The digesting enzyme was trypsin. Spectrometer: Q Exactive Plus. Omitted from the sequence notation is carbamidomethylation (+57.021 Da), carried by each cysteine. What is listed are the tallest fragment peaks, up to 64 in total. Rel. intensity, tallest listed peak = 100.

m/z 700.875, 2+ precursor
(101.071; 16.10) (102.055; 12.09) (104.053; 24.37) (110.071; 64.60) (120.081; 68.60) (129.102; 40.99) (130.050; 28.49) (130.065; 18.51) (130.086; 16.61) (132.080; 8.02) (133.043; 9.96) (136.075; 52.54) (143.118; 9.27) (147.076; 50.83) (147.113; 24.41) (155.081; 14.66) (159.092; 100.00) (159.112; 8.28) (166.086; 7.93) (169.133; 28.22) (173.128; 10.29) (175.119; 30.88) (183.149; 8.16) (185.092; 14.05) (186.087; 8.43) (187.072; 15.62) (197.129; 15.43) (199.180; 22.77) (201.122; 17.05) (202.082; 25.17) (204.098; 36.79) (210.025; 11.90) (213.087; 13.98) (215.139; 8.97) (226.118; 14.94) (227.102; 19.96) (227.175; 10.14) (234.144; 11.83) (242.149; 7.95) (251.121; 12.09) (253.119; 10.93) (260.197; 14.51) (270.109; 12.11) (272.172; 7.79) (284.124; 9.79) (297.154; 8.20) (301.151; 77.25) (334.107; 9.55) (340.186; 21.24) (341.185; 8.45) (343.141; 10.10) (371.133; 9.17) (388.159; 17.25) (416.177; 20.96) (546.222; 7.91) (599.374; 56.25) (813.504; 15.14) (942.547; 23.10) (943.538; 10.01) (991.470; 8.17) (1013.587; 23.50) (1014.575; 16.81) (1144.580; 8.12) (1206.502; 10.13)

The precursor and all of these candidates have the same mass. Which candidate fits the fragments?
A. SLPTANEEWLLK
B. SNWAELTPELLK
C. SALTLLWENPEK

The answer is B, SNWAELTPELLK. Totals of matched b and y ions: 3 for A, 8 for B and 2 for C.

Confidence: 0.99
Peaks accounted for: 102.055: immonium E, 129.102: y1-H2O, 130.086: y1-NH3, 147.113: y1, 159.092: immonium W, 202.082: b2, 260.197: y2, 340.186: int PEL, 371.133: b3-NH3, 388.159: b3, 599.374: y5, 813.504: y7, 942.547: y8, 1013.587: y9